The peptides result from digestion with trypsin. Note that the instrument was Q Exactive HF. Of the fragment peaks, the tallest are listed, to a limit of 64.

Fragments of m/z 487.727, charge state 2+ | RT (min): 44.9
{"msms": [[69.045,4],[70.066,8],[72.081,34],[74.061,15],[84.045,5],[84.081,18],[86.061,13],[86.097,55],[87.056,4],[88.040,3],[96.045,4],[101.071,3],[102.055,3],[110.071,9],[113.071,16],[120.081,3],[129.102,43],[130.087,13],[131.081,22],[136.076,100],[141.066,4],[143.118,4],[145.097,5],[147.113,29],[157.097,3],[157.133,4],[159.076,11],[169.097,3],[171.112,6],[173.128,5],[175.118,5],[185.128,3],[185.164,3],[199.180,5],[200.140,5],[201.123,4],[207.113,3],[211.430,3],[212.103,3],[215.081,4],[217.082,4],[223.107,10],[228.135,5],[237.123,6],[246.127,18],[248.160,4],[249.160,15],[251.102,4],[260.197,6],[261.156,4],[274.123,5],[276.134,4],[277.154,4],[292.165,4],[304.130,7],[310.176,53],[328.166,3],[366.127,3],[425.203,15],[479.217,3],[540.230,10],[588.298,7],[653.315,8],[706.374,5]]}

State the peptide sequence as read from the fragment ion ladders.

At charge 2+, a precursor m/z of 487.727 gives a neutral mass of 973.439 Da.

Stepping through the y ions from the C-terminus, beginning from water plus a proton (19.018):
y1 147.113: +128.095 = K
y2 310.176: +163.063 = Y
y3 425.203: +115.027 = possibly D
y4 540.230: +115.027 = D
y5 653.315: +113.085 = L/I
Subtracting the last y ion from MH+: 321.13 = residues not identified by this step

Combined: (321.13 Da)LD(115.027 Da)YK. These steps give only the mass of each gap. L is written for L/I.

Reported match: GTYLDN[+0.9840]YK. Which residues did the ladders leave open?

The gap of 321.13 is GTY, calculated 321.132.
The gap of 115.027 is N[+0.9840], calculated 115.027.
The whole peptide comes to 973.439 Da, against 973.439 measured.

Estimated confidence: 0.99
Assigned peaks: 74.061 = T immonium | 84.081 = K-NH3 immonium | 86.097 = L/I immonium | 88.040 = D immonium | 129.102 = y1-H2O | 130.087 = y1-NH3 | 131.081 = a2 | 136.076 = Y immonium | 141.066 = b2-H2O | 147.113 = y1 | 159.076 = b2 | 249.160 = YL-CO internal | 277.154 = YL internal | 292.165 = y2-H2O | 304.130 = b3-H2O | 310.176 = y2 | 425.203 = y3 | 479.217 = parent-NH3++ | 540.230 = y4 | 653.315 = y5